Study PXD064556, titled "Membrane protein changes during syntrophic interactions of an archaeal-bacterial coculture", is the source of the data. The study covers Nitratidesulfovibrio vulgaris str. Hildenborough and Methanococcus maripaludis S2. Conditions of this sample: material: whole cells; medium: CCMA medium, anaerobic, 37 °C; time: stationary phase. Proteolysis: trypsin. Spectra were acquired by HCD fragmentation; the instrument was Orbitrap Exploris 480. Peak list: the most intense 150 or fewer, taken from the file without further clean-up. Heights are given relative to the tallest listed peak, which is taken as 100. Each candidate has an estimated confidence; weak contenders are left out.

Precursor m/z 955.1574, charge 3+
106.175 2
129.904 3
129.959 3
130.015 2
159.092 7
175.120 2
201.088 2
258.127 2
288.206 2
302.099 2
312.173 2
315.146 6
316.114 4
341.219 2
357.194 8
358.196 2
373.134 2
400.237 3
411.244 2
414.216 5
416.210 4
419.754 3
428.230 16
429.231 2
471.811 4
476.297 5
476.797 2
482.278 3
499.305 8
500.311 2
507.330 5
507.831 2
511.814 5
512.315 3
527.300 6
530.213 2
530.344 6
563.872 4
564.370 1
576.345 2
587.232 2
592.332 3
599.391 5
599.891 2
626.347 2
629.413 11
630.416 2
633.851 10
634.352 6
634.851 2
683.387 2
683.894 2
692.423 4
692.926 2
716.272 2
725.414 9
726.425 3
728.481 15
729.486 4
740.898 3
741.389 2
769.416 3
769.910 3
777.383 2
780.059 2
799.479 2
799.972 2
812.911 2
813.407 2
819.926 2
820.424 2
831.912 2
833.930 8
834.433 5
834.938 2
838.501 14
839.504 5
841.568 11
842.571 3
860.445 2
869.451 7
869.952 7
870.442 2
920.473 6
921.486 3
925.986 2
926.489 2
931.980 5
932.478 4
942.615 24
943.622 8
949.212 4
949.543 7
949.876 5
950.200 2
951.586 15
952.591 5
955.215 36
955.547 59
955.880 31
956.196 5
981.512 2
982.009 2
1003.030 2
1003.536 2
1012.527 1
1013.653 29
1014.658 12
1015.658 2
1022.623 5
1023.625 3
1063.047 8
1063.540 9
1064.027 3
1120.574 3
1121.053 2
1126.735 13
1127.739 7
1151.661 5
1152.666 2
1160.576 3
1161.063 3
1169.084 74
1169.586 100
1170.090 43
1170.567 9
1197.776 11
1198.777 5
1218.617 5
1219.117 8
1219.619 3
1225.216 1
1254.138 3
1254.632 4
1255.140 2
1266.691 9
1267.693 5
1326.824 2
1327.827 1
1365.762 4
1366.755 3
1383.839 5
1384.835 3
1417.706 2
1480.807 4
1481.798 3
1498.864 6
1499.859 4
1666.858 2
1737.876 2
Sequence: LGWAVPDYVTVNSIAELDAAADRFGGR (prob. 90%)
Modifications: none | Formula: C128H195N35O40 | Bonds covered: 10 of 26 | From protein: Glycine/betaine/L-proline ABC transporter, periplasmic-binding protein (DVU_2297, Q729Q3) | Location: 112-138
Fragment annotation: Imm-W 159.09, y1+ 175.12, GWA internal 315.15, b3+ 357.19, b3+ M+1 358.20, a4+ 400.24, GWAV internal 414.22, b4+ 428.23, b4+ M+1 429.23, a5+ 499.31, a5+ M+1 500.31, b5+ 527.30, y5+ 592.33, y16++ 831.91, y9+ 920.47, y18++ 931.98, y18++ M+1 932.48, y19++ 981.51, y19++ M+1 982.01, y20++ 1063.05, y20++ M+1 1063.54, y22-NH3++ 1160.58, y22++ 1169.08, y22++ M+1 1169.59, y22++ M+2 1170.09, y23++ 1218.62, y23++ M+1 1219.12, y23++ M+2 1219.62, y24++ 1254.14, y24++ M+1 1254.63, y24++ M+2 1255.14
Probable second peptide in the scan: MQRPLVIIAEDVDGEALATLVVNKLR (3+, m/z 955.21): y2+ 288.21, b3+ 416.21, y4+ 530.34, b5+ 626.35, y5+ 629.41, b6+ 725.41, y6+ 728.48, b7+ 838.50, y7+ 841.57, y8+ 942.62, b8+ 951.59, y9+ 1013.65, b9+ 1022.62, y10+ 1126.74, b10+ 1151.66, y11+ 1197.78, b11+ 1266.69, y12+ 1326.82, b12+ 1365.76, y13+ 1383.84, y14+ 1498.86, b15+ 1666.86